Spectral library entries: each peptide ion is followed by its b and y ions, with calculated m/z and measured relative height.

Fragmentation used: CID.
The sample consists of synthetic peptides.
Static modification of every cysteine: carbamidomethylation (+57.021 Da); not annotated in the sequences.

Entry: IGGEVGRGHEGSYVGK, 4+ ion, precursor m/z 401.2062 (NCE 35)
496.749=100(b10^2) 477.904=16(y14^3) 415.883=2(y12^3) 573.786=2(y11^2) 432.228=1(b9^2) 623.320=1(y12^2)

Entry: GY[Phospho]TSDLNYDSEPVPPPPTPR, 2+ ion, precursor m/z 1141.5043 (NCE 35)
761.430=100(y7) 1521.578=44(b13) 957.552=18(y9) 1173.626=8(y11) 1288.653=8(y12) 1325.457=8(b11) 1109.382=7(b9) 1451.717=7(y13) 1565.759=7(y14) 664.378=6(y6)
567.325=4(y5) 994.355=4(b8) 1086.594=4(y10) 717.249=3(b6) 1618.631=3(b14) 1678.844=3(y15) 604.165=2(b5) 831.292=2(b7) 991.479=2(y18^2) 1715.684=2(b15)
940.955=1(y17^2) 1196.414=1(b10) 1793.870=1(y16)

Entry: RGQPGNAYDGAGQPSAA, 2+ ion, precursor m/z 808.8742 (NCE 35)
764.350=100(b16^2) 728.832=50(b15^2) 1272.572=48(b13) 773.342=35(y9) 345.177=21(y4) 844.406=12(b8) 1275.560=12(y14) 342.188=10(b3) 1087.492=9(b11) 601.294=8(y7)
959.433=8(b9) 1016.454=8(b10) 658.315=7(y8) 636.789=5(b13^2) 681.343=5(b7) 610.306=4(b6) 685.316=4(b14^2) 1007.443=4(y11) 530.257=3(y6) 936.406=3(y10)
422.707=2(b8^2) 544.249=2(b11^2) 1144.513=2(b12) 572.760=1(b12^2)

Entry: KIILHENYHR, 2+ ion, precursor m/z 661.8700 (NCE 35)
597.823=100(y9^2) 855.386=24(y6) 541.281=14(y8^2) 968.470=12(y7) 589.284=11(y4) 718.327=10(y5) 605.413=9(b5) 468.354=7(b4) 428.196=5(y6^2) 734.456=5(b6)
1081.554=5(y8) 1148.621=5(b9) 355.270=3(b3) 475.241=3(y3) 312.178=2(y2) 484.738=2(y7^2) 574.814=2(b9^2) 1011.562=2(b8) 506.285=1(b8^2) 1194.638=1(y9)

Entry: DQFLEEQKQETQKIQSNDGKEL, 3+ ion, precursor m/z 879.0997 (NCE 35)
1095.519=100(b18^2) 1188.077=97(b20^2) 1123.069=87(y19^2) 1066.527=82(y18^2) 1196.603=80(y20^2) 1124.030=67(b19^2) 937.484=44(y16^2) 762.330=41(b6) 1003.505=36(y9) 1002.006=33(y17^2)
446.261=28(y4) 391.161=21(b3) 1038.006=18(b17^2) 1275.585=18(b10) 688.820=15(b11^2) 745.378=15(y13^2) 1131.600=15(y10) 675.331=13(y6) 680.857=13(y12^2) 1146.543=13(b9)
566.304=10(y10^2) 633.288=10(b5) 809.408=10(y14^2) 890.421=10(y8) 504.245=8(b4) 630.333=8(y11^2) 816.897=8(b13^2) 1259.659=8(y11) 1360.707=8(y12) 1504.691=8(b12)
389.239=5(y3) 502.256=5(y9^2) 561.288=5(y5) 638.296=5(b10^2) 752.849=5(b12^2) 980.984=5(b16^2) 1018.484=5(b8) 1252.599=5(b21^2) 1376.633=5(b11)

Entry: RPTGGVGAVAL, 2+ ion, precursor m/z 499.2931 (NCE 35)
433.746=100(b10^2) 398.227=41(b9^2) 795.447=39(b9) 203.139=14(y2) 696.379=14(b8) 866.484=9(b10) 348.693=5(b8^2) 302.207=3(y3) 568.320=3(b6) 254.161=2(b2)
430.266=1(y5)

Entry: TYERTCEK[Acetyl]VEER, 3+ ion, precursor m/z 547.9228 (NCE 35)
689.325=100(y10^2) 532.273=14(y4) 433.204=13(y3) 624.804=9(y9^2) 770.857=8(y11^2) 265.118=7(b2) 605.282=7(b9^2) 555.748=5(b8^2) 702.378=4(y5) 304.162=3(y2)
470.695=3(b7^2) 175.119=2(y1) 351.693=2(y5^2) 496.229=2(y7^2) 669.803=2(b10^2) 734.325=2(b11^2) 831.421=2(y6) 266.640=1(y4^2) 406.174=1(b6^2) 811.340=1(b6)
940.383=1(b7) 1110.488=1(b8)

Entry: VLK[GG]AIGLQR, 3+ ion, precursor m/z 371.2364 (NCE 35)
473.283=100(y4) 450.275=78(y7^2) 303.178=32(y2) 320.213=30(b5^2) 213.160=20(b2) 237.145=18(y4^2) 416.262=14(y3) 506.817=12(y8^2) 526.335=12(b4) 293.687=11(y5^2)
639.419=11(b5) 405.266=10(b7^2) 208.634=6(y3^2) 348.724=6(b6^2) 455.298=6(b3) 263.671=5(b4^2) 586.367=5(y5) 175.119=4(y1) 696.440=4(b6) 228.152=3(b3^2)
329.206=3(y6^2) 469.295=3(b8^2) 657.404=1(y6)

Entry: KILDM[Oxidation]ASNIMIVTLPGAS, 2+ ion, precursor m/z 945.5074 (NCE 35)
1559.854=100(b14) 331.161=41(y4) 892.986=32(b17^2) 1345.722=27(b12) 889.445=13(b8) 1246.653=11(b11) 1446.770=11(b13) 888.486=8(y9) 444.245=7(y5) 780.430=7(b14^2)
644.361=6(y7) 757.445=6(y8) 545.293=5(y6) 723.888=5(b13^2) 828.957=5(b15^2) 857.468=5(b16^2) 1133.569=5(b10) 1001.570=4(y10) 775.402=3(b7) 470.297=2(b4)
673.365=2(b12^2) 1002.529=2(b9) 1115.613=2(y11) 623.830=1(b11^2) 688.370=1(b6)

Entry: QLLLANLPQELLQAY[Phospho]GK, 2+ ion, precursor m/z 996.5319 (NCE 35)
1226.582=100(y10) 1453.709=22(y12) 1339.666=19(y11) 1524.746=18(y13) 518.201=12(y4) 759.344=12(y6) 447.164=10(y3) 766.482=8(b7) 872.428=8(y7) 875.961=7(y15^2)
762.877=6(y13^2) 819.419=6(y14^2) 1346.804=6(b12) 1474.863=6(b13) 1637.830=6(y14) 1545.900=5(b14) 646.260=4(y5) 653.398=4(b6) 1233.720=4(b11) 355.234=3(b3)
468.318=3(b4) 1120.636=3(b10) 1788.930=3(b15) 539.355=2(b5) 613.794=2(y10^2) 932.503=2(y16^2) 1750.914=2(y15) 670.336=1(y11^2) 863.535=1(b8) 1129.529=1(y9)

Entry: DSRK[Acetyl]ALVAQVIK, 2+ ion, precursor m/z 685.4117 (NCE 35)
627.898=100(y11^2) 1110.627=26(b10) 812.462=17(b7) 1011.558=17(b9) 506.283=16(b9^2) 1223.711=15(b11) 555.817=14(b10^2) 558.361=8(y5) 260.197=7(y2) 883.500=7(b8)
657.429=6(y6) 442.253=5(b8^2) 841.551=5(y8) 359.265=4(y3) 713.394=4(b6) 406.735=2(b7^2) 487.324=2(y4) 584.382=2(y10^2) 600.310=2(b5) 770.513=2(y7)
612.359=1(b11^2)

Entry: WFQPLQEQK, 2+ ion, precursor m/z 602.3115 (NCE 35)
742.409=100(y6) 870.468=38(y7) 462.214=28(b3) 334.155=17(b2) 435.738=6(y7^2) 404.214=4(y3) 800.409=4(b6) 929.452=4(b7) 532.273=3(y4) 1017.536=3(y8)
275.171=2(y2) 509.272=2(y8^2) 672.350=2(b5) 1057.510=2(b8)

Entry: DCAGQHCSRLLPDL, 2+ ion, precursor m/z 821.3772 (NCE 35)
763.864=100(y13^2) 755.830=53(b13^2) 649.790=49(b11^2) 1298.573=46(b11) 593.248=24(b10^2) 698.316=21(b12^2) 344.182=19(y3) 813.483=16(y7) 1110.572=8(y9) 536.706=7(b9^2)
973.514=7(y8) 669.241=5(b6) 683.848=5(y12^2) 1185.489=5(b10) 726.451=4(y6) 916.304=4(b8) 648.330=3(y11^2) 457.266=2(y4) 570.350=2(y5) 619.819=2(y10^2)
1072.405=2(b9) 404.123=1(b4) 415.139=1(b7^2) 555.790=1(y9^2) 829.272=1(b7) 1295.652=1(y11)